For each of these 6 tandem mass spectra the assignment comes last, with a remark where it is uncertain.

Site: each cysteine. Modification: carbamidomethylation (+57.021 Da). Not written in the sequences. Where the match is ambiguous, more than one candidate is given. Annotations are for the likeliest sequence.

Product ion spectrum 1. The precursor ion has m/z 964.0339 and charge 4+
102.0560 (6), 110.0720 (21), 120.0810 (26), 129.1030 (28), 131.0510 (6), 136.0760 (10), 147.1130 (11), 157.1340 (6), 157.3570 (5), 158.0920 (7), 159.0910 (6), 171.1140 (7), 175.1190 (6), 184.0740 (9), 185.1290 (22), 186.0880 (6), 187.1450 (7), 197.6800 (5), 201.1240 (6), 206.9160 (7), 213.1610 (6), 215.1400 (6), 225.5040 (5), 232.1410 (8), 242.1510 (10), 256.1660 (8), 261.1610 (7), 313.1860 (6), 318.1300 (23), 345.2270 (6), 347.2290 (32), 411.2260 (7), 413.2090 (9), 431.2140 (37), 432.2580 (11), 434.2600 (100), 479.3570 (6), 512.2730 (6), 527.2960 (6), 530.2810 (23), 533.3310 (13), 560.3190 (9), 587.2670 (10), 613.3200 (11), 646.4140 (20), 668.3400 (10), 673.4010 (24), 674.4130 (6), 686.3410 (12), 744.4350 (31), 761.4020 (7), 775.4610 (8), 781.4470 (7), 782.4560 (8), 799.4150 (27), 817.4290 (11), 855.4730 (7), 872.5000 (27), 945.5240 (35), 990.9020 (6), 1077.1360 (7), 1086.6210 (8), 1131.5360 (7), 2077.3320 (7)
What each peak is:
ion	m/z
y(1) +R	175.1190
y(2) +G	232.1410
y(3) +L	345.2270
y(4) +S	432.2580
y(5) +Q	560.3190
y(6) +I	673.4010
y(7) +A	744.4350
y(8) +Q	872.5000
y(10) +TL	1086.6210
b(2) +GI	171.1140
b(9)	781.4470
y(1)-NH3	158.0920
y(8)-NH3	855.4730
immonium E	102.0560
b(9) iso1	782.4560
Possible peptides:
1. GIGQAVAIALAEAGADILLVQRDETSTTTLQAIQSLGR as its M+2 isotope (prob. 0.85)
PTMs: none
Formula: C165H284N48O57
Calculated monoisotopic mass: 3850.0800 Da
Neutral mass: 3852.106 Da (M+2 peak)
Residues whose order the peaks leave open: G1-I2, G3-A9, L10-T28, T29-L30

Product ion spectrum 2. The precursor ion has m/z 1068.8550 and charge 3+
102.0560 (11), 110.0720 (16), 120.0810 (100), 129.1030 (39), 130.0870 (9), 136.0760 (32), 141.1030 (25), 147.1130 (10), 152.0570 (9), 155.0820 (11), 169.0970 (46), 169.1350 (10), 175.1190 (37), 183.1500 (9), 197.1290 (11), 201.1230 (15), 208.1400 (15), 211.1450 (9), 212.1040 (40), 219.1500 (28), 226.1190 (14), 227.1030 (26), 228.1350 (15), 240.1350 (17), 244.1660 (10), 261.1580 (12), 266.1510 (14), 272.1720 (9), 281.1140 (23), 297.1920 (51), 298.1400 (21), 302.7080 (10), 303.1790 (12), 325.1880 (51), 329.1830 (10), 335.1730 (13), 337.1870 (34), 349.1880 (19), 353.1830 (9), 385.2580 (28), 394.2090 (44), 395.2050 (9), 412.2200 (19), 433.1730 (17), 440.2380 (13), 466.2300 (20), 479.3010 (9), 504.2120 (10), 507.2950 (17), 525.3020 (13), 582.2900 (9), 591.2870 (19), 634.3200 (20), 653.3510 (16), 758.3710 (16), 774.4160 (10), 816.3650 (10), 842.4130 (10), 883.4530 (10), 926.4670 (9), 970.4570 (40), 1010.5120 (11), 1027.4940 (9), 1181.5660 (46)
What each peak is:
ion	m/z
y(1) +R	175.1190
y(2) +Q	303.1790
y(3) +H	440.2380
y(6) +GGV	653.3510
y(8) +TE	883.4530
y(10) +GS	1027.4940
y(12) +PG	1181.5660
y(12)++	591.2870
y(16)++	816.3650
y(12)-H2O++	582.2900
a(2)	219.1500
int(PGG)	212.1040
int(GGI)	228.1350
int(APA)	240.1350
int(PAP)	266.1510
int(PEA)	298.1400
int(PGGI)	325.1880
int(APAP)	337.1870
int(PGGIS)	412.2200
int(PEAPA)	466.2300
int(PGGISI)	525.3020
immonium E	102.0560
immonium H	110.0720
immonium F	120.0810
Possible peptides:
1. FVPGGISIPEAPAPAPAPATT(ph)PGGSTEGGVHQR as its M+1 isotope (prob. 0.70)
2. FVPGGISIPEAPAPAPAPAT(ph)TPGGSTEGGVHQR as its M+1 isotope (prob. 0.20)
Same sequence; the site is what is uncertain.
Neutral mass: 3203.543 Da (M+1 peak)

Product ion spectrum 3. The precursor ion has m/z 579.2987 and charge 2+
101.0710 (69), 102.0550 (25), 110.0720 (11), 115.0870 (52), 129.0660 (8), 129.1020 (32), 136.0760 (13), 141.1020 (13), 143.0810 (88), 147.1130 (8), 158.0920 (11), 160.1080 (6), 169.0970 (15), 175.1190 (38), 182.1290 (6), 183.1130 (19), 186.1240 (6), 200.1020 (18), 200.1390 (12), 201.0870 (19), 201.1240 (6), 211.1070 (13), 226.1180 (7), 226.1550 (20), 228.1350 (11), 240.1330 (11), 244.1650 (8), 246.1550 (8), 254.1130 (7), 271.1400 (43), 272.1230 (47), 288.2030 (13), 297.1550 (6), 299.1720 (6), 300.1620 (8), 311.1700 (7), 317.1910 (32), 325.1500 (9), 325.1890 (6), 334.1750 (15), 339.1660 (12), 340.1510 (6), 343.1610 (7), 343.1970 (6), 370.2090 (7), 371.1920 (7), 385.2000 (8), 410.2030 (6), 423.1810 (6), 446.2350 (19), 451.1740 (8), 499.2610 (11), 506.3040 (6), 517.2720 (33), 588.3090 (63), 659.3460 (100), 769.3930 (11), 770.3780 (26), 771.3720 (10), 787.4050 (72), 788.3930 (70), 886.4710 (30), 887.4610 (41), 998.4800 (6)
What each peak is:
ion	m/z
y(1) +R	175.1190
y(2) +A	246.1550
y(3) +A	317.1910
y(4) +E	446.2350
y(5) +A	517.2720
y(6) +A	588.3090
y(7) +A	659.3460
y(8) +Q	787.4050
y(9) +V	886.4710
b(2) +AA	143.0810
b(3) +Q(deam)	272.1230
b(4) +V	371.1920
y(1)-NH3	158.0920
y(3)-NH3	300.1620
y(8)-H2O	769.3930
y(8)-NH3	770.3780
y(8)-H2O++	385.2000
y(10)-NH3	998.4800
b(3)-H2O	254.1130
a(2)	115.0870
a(4)	343.1970
int(QA)	200.1020
int(VQ-CO)	200.1390
int(AQ(deam))	201.0870
int(VQ)	228.1350
int(QAA)	271.1400
int(VQA)	299.1720
int(AAAE)	343.1610
int(VQAA)	370.2090
immonium Q	101.0710
immonium E	102.0550
Possible peptides:
1. AAQ(deam)VQAAAEAAR (prob. 0.85)
2. AAQVQ(deam)AAAEAAR (prob. 0.05)
Same sequence; the site is what is uncertain.
PTMs: deamidation on Q3
Formula: C47H80N16O18
Calculated monoisotopic mass: 1156.5837 Da
Neutral mass: 1156.583 Da
Residues whose order the peaks leave open: none

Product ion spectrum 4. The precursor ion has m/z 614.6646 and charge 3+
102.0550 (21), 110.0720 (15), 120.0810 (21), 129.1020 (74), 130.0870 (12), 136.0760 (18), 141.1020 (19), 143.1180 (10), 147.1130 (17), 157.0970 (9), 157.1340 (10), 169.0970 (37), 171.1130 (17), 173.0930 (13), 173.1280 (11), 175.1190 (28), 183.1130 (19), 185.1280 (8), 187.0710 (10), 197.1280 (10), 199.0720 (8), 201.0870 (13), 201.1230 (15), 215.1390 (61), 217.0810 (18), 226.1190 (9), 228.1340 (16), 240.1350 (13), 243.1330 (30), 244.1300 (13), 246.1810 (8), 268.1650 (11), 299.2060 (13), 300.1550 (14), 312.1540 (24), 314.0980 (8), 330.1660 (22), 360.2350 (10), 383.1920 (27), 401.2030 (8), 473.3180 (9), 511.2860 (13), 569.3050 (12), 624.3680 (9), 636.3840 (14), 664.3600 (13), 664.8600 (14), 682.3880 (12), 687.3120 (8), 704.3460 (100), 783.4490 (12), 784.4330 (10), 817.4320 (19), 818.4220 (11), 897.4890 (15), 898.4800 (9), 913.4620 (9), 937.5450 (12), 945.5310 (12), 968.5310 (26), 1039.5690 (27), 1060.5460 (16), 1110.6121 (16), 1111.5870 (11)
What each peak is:
ion	m/z
y(1) +K	147.1130
y(2) +V	246.1810
y(5) +HDA	569.3050
y(6) +L	682.3880
y(9) +AAI	937.5450
b(2) +LG	171.1130
b(3) +G	228.1340
y(1)-H2O	129.1020
y(1)-NH3	130.0870
y(3)-H2O	299.2060
a(2)	143.1180
immonium H	110.0720
immonium Y	136.0760
Possible peptides:
1. LGGVGDDKYAAILHDAVK (prob. 0.90)
PTMs: none
Formula: C82H132N22O26
Calculated monoisotopic mass: 1840.9683 Da
Neutral mass: 1840.972 Da
Peptide ends: one end was not made by the enzyme
Residues whose order the peaks leave open: L1-G2, V4-Y9, A10-I12, H14-A16
Another precursor seems to contribute: LSEIAPAVDKIPNGFNR (3+), giving y(1) 175.1190, b(2) 201.1230, b(3) 330.1660, y(6) 704.3460, y(7) 817.4320, y(8) 945.5310, y(9) 1060.5460

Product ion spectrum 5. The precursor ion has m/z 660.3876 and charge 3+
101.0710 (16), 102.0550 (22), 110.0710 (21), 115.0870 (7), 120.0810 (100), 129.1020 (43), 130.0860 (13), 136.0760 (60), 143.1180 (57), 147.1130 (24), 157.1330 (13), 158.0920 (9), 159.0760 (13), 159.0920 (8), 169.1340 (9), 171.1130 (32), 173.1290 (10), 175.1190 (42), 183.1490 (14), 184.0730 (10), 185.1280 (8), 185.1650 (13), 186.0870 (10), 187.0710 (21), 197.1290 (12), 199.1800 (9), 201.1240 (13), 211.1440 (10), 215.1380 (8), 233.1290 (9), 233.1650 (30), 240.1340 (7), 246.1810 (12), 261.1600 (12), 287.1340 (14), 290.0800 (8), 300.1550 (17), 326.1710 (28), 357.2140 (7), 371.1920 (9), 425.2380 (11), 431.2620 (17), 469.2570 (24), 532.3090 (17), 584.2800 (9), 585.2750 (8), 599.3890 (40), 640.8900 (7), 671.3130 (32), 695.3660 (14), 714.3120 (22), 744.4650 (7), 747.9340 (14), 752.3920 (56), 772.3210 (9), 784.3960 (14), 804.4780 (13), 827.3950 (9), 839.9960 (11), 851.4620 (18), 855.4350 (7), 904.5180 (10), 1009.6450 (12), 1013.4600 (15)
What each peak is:
ion	m/z
y(1) +R	175.1190
y(5)	599.3890
y(9)	1009.6450
y(11)++ +RD	640.8900
y(13)++ +VD	747.9340
y(14)++ +I	804.4780
y(15)++ +A	839.9960
y(16)++ +E	904.5180
b(2) +GI	171.1130
b(3) +E	300.1550
b(4) +A	371.1920
y(1)-NH3	158.0920
a(2)	143.1180
immonium E	102.0550
Possible peptides:
1. GIEAIVDRDPSLLPTILR as its M+1 isotope (prob. 0.90)
PTMs: none
Formula: C88H152N24O27
Calculated monoisotopic mass: 1977.1259 Da
Neutral mass: 1978.141 Da (M+1 peak)
Residues whose order the peaks leave open: G1-I2, V6-D7, R8-D9, P10-L13, P14-L17

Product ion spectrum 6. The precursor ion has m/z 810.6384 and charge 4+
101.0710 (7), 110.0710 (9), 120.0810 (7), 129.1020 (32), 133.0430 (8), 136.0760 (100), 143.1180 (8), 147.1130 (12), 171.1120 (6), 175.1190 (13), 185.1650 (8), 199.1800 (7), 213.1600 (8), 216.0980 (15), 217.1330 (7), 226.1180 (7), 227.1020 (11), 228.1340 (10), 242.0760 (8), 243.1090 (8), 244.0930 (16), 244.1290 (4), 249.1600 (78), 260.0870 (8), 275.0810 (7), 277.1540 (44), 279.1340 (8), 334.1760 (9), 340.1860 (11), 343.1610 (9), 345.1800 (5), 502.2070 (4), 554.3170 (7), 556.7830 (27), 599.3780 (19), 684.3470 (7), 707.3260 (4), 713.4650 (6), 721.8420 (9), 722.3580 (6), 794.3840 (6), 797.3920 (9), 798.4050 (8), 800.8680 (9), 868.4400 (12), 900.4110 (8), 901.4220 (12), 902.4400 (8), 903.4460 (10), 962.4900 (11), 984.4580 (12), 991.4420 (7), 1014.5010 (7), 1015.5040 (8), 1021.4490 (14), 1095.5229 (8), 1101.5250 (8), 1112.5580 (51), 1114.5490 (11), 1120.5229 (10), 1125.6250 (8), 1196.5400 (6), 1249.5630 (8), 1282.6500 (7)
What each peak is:
ion	m/z
y(1) +K	147.1130
y(4) +HNR	554.3170
y(6) +NE	797.3920
y(7) +A	868.4400
y(8) +F	1015.5040
y(9) +P	1112.5580
y(9)++	556.7830
y(11) +GL	1282.6500
y(12)++ +C	721.8420
y(16)++	991.4420
y(20)++	1196.5400
b(2) +IY	277.1540
y(1)-H2O	129.1020
y(9)-NH3	1095.5229
y(13)-H2O++	794.3840
a(2)	249.1600
int(GL-CO)	143.1180
int(GL)	171.1120
int(NT)	216.0980
int(PE)	227.1020
int(IN)	228.1340
int(NE)	244.0930
int(DK)	244.1290
int(PEI)	340.1860
immonium H	110.0710
immonium F	120.0810
immonium C(cam)	133.0430
immonium Y	136.0760
Possible peptides:
1. IYINTDKPEIATCN(deam)YCGLPFANEHNRK (prob. 0.80)
2. IYINTDKPEIATCNYCGLPFANEHNRK as its M+1 isotope (prob. 0.05)
The extra dalton could be deamidation or an isotope peak.
Neutral mass: 3238.524 Da

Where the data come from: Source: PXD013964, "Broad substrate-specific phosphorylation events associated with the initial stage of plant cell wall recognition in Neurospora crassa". The biological material was derived from Neurospora crassa. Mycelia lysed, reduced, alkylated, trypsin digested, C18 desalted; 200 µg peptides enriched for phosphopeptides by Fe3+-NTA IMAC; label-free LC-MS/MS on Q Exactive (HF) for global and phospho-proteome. The proteins underwent trypsin digestion.